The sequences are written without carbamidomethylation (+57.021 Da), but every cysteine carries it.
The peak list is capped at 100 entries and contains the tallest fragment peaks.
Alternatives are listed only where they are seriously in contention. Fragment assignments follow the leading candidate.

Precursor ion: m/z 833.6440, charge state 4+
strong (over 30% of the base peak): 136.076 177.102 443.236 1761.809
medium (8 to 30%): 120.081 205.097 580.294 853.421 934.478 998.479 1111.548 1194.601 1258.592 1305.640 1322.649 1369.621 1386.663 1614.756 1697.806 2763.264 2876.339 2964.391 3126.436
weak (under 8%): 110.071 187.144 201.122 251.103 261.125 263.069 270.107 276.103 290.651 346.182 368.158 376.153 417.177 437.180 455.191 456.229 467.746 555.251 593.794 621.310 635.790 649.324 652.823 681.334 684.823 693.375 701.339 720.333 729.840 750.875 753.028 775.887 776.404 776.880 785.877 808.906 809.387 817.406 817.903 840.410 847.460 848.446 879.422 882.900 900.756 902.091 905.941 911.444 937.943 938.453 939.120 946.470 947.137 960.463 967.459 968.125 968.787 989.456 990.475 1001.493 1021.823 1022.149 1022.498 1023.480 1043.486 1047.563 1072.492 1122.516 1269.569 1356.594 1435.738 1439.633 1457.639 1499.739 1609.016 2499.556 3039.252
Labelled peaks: 346.182 y4+, 443.236 y5+ +P, 580.294 y6+ +H, 290.651 y6++, 693.375 y7+ +I, 840.410 y8+ +M(+15.99), 911.444 y9+ +A, 456.229 y9++, 998.479 y10+ +S, 1111.548 y11+ +L, 1761.809 y16+, 937.943 y17++ +I, 2964.391 y27+, 205.097 b2+ +GF, 368.158 b3+ +Y, 455.191 b4+ +S, 853.421 b7+ +LER, 1122.516 b10+ +PGD, 1269.569 b11+ +F, 785.877 b14++ +STI, 934.478 y10-CH4SO+, 1047.563 y11-CH4SO+, 1697.806 y16-CH4SO+, 905.941 y17-CH4SO++, 1023.480 y19-NH3++, 437.180 b4-H2O+, 990.475 b9-NH3+, 1439.633 b13-H2O+, 720.333 b13-H2O++, 776.880 b14-H2O++, 177.102 a2+, 201.122 SL internal, 251.103 YS internal, 261.125 M(+15.99)I internal, 270.107 PGD internal, 417.177 PGDF internal, 110.071 immonium H, 120.081 immonium F, 136.076 immonium Y
Interpretation: GFYSLERPGDFSTIMDIQM(+31.99)LSAM(+15.99)IHPGGGR (0.45); or GFYSLERPGDFSTIM(+31.99)DIQMLSAM(+15.99)IHPGGGR (0.40)

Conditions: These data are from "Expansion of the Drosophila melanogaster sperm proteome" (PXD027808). The sample analysed here came from Drosophila melanogaster. Sample details: strain: w1118; material: sperm from seminal vesicles; time: 7 days old; medium: cornmeal medium. Protease for the digest: trypsin. The instrument used was Q Exactive.